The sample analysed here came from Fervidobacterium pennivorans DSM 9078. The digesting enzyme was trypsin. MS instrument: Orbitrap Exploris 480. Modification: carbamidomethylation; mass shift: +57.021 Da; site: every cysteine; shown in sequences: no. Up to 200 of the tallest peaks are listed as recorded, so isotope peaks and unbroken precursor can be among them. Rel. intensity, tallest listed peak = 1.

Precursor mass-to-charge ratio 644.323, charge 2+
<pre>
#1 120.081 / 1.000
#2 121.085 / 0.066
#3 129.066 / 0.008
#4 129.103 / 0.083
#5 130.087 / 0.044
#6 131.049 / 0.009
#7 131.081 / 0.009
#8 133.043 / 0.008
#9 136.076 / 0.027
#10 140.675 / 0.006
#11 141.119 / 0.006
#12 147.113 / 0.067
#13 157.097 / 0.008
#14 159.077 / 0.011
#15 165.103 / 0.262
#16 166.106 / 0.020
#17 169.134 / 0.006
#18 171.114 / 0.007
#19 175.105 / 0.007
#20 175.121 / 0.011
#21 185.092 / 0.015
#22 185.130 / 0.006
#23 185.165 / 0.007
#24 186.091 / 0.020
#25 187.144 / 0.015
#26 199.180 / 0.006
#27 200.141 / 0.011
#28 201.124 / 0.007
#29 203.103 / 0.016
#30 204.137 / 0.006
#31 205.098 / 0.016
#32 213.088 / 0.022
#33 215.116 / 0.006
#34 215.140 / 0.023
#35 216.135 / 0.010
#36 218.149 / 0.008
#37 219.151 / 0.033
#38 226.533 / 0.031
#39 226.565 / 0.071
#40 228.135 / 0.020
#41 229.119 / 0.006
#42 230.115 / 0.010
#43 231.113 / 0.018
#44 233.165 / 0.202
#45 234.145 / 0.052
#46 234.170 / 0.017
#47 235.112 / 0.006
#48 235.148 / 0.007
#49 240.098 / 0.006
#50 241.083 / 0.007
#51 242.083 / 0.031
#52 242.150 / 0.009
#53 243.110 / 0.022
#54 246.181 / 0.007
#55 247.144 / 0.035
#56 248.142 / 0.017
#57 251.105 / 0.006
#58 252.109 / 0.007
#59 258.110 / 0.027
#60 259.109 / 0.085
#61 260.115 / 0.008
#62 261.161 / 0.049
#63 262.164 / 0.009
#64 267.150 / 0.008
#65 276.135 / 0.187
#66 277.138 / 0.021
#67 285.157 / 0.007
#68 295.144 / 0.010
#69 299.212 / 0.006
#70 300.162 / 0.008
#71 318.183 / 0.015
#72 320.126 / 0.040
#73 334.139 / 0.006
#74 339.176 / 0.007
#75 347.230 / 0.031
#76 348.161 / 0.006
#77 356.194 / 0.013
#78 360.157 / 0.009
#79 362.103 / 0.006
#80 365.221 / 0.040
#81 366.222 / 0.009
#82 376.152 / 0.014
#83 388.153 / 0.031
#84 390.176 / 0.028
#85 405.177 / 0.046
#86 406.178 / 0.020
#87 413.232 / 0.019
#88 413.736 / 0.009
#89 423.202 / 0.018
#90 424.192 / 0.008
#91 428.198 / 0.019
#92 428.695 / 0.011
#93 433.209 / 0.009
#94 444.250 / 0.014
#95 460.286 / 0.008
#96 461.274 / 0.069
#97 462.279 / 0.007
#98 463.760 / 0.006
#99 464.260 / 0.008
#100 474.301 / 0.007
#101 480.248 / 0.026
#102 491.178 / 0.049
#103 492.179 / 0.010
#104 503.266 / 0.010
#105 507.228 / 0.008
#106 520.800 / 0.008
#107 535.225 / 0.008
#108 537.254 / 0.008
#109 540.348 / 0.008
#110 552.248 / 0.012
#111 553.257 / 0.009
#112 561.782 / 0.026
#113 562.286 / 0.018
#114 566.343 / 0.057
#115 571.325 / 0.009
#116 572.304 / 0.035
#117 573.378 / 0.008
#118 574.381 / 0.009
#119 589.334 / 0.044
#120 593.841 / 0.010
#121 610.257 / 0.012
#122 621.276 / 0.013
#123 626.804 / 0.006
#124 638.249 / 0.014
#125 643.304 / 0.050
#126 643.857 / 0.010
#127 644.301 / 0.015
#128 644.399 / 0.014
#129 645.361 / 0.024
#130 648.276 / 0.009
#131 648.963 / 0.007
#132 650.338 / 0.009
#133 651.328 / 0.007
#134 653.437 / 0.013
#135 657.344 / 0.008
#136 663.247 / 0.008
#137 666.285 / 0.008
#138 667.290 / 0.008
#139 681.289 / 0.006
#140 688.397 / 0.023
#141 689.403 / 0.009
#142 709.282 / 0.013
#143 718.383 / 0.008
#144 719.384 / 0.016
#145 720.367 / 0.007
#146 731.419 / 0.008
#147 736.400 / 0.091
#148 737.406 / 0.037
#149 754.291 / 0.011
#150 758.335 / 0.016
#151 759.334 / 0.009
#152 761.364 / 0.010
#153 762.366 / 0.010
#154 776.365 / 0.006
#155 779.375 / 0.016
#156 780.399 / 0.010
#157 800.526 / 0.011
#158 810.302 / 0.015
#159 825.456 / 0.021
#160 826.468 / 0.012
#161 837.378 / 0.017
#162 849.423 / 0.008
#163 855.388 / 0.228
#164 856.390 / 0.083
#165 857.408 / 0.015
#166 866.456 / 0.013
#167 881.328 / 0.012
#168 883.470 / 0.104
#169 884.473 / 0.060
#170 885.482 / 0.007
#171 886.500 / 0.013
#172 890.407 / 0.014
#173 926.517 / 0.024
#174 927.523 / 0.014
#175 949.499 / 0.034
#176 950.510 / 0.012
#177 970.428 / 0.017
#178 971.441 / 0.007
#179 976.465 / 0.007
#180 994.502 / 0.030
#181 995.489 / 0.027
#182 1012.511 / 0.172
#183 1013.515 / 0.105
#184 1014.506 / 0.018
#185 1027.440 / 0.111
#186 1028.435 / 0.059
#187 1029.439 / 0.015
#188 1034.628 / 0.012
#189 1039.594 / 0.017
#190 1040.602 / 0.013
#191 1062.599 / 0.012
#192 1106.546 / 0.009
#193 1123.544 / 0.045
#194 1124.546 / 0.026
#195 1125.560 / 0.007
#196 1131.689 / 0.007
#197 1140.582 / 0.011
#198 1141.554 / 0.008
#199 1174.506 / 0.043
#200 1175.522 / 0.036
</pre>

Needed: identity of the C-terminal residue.
Lysine, K.

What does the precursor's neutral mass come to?
Mass (neutral) 1286.631 Da, computed as (m/z − 1.00728) × 2.

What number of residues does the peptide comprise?
10 residues.

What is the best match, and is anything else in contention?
{"FQEFFQNLSK": "almost certain"}

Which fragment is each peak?
120.081 imm F; 276.135 b2; 1012.511 y8; 1013.515 y8 iso1; 883.470 y7; 736.400 y6; 259.109 b2-NH3; 129.103 y1-H2O; 461.274 y4; 147.113 y1; 121.085 imm F iso1; 884.473 y7 iso1; 234.145 y2; 405.177 b3; 1123.544 y9-NH3; 589.334 y5; 130.087 y1-NH3; 737.406 y6 iso1; 572.304 y5-NH3; 388.153 b3-NH3; 347.230 y3; 994.502 y8-H2O; 390.176 internal FQN; 258.110 internal QE; 995.489 y8-NH3; 561.782 y9-H2O 2+; 1124.546 y9-NH3 iso1; 243.110 internal QN; 277.138 b2 iso1; 228.135 internal NL; 406.178 b3 iso1; 423.202 internal FFQ; 562.286 y9-H2O 2+ iso1; 248.142 a2; 444.250 y4-NH3; 356.194 internal QNL; 552.248 b4; 200.141 internal NL-CO; 1140.582 y9; 295.144 internal FF; 503.266 internal FQNL; 230.115 internal QE-CO; 216.135 y2-H2O; 571.325 y5-H2O; 535.225 b4-NH3; 267.150 internal FF-CO; 260.115 b2-NH3 iso1; 718.383 y6-H2O; 462.279 y4 iso1; 235.148 y2 iso1; 885.482 y7 iso2; 201.124 internal LS; 240.098 internal QE-H2O; 215.116 internal QN-CO
Probable second peptide in the scan: IFGDPDYDFAK/2 at m/z 644.30, with 218.149 y2; 261.161 b2; 318.183 b3; 365.221 y3; 433.209 b4; 480.248 y4; 758.335 y6; 855.388 y7; 1027.440 y9; 1174.506 y10